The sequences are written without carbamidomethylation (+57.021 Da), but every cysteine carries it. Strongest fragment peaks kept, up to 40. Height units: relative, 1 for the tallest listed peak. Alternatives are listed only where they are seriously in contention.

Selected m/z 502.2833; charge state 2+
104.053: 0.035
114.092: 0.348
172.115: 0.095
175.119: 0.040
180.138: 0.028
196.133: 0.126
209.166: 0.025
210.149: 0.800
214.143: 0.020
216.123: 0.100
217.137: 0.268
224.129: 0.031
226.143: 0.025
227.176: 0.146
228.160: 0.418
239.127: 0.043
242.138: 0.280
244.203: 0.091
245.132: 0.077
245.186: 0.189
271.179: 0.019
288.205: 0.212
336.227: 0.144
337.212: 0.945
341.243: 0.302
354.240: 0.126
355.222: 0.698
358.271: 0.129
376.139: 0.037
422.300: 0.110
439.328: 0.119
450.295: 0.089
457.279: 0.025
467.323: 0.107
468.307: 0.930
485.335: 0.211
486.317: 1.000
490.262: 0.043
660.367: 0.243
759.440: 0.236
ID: MLVGLSDLR
Probability: 90%
Chemical formula: C43H78N12O13S; Protein: GAR domain-containing protein (ACA1_158000, L8HCF8); Location: 1088-1096; Taxon: Acanthamoeba castellanii
Peak annotations: [(104.053, "Imm-M"), (175.119, "y_1"), (217.137, "a_2"), (245.132, "b_2"), (271.179, "y_2-NH3"), (288.205, "y_2"), (490.262, "y_4"), (660.367, "y_6"), (759.440, "y_7")]

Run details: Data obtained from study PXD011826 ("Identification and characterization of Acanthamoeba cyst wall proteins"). The analysed material came from Acanthamoeba castellanii str. Neff. Proteolysis: trypsin.